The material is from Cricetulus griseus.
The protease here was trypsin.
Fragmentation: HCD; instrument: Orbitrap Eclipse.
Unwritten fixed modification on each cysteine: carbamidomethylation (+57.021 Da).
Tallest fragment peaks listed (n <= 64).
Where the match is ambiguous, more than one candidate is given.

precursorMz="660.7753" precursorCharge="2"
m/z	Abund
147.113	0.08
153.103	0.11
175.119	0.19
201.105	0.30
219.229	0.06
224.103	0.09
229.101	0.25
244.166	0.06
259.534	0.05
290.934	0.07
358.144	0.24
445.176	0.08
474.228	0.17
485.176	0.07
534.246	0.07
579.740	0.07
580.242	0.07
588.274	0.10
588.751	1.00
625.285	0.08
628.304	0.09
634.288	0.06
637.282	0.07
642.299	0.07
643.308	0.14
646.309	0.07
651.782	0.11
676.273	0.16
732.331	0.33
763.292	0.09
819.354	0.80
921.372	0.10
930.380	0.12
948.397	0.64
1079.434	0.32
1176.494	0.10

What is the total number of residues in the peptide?
13 residues in total.

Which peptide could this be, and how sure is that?
GSPMESGSNPSDR
Assignment confidence: 0.99
Also possible: none

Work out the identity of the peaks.
175.12 is y1, 474.23 is y4, 588.27 is y5, 732.33 is y7, 819.35 is y8, 948.40 is y9, 1079.43 is y10, 1176.49 is y11, 588.75 is y11²⁺, 930.38 is y9-H2O, 579.74 is y11-H2O²⁺, 580.24 is y11-NH3²⁺, 224.10 is b3-H2O, 651.78 is p-H2O²⁺, 201.11 is int(PM-CO), 229.10 is int(PM), 358.14 is int(PME), 445.18 is int(SPME)

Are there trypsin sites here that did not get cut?
Zero.